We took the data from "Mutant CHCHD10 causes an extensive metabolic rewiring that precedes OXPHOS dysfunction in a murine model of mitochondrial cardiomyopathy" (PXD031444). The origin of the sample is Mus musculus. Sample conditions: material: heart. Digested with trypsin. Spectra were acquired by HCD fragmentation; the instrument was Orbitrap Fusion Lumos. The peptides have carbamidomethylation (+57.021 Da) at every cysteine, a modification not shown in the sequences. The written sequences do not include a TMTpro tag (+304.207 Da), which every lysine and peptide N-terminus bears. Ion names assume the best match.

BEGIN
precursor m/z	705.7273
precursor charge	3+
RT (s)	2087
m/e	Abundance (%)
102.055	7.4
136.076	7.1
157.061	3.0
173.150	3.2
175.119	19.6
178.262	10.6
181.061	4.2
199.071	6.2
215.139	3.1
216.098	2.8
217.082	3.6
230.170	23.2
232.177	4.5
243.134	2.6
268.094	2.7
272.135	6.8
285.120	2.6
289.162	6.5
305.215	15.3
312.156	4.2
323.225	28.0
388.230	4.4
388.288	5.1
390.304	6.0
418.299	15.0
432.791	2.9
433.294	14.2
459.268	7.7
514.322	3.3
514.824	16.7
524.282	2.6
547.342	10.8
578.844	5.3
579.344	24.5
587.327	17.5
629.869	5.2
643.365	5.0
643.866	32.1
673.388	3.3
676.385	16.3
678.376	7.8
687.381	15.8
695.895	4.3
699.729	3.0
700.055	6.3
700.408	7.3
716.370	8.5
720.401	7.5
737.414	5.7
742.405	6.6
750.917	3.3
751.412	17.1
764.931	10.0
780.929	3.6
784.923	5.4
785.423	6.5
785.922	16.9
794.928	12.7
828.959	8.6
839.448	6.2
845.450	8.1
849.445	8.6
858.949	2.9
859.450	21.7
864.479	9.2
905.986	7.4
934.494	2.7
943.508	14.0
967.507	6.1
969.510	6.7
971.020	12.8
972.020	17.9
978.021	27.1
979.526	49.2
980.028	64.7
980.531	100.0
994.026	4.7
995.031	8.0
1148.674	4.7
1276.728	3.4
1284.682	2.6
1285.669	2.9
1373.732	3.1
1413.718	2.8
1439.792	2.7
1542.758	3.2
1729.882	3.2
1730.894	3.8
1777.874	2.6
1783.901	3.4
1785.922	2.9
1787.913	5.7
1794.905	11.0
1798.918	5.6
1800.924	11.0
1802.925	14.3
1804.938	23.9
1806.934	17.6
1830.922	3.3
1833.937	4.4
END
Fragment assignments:
175.12 → y1
587.33 → y5
676.39 → b3
305.22 → intact tag
418.30 → b1
547.34 → b2
764.93 → b7^2
864.48 → b9^2
828.96 → b8^2
849.45 → y11^2
716.37 → y6
459.27 → y4
720.40 → y9^2
102.06 → immonium E
700.41 → b6^2
136.08 → immonium Y
272.14 → y2-NH3
785.42 → y10^2 M+1
289.16 → y2
700.06 → prec-NH3^3
839.45 → b4
967.51 → b5
390.30 → a1
784.92 → y10^2
629.87 → y8-H2O^2
1148.67 → y7
388.23 → y3
1276.73 → y8
699.73 → prec-H2O^3
1439.79 → y9
ID: LEEYQKEQAVNR, 0.99
Modifications: only the fixed ones | Formula: C80[13C]14H153N21[15N]4O29 | Precursor error: -0.8 ppm | Cleavages seen: 11 of 11 | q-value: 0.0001 | Protein: Small integral membrane protein 20 (Smim20, D3Z7Q2) | Location: 35-46 | Organism: Mus musculus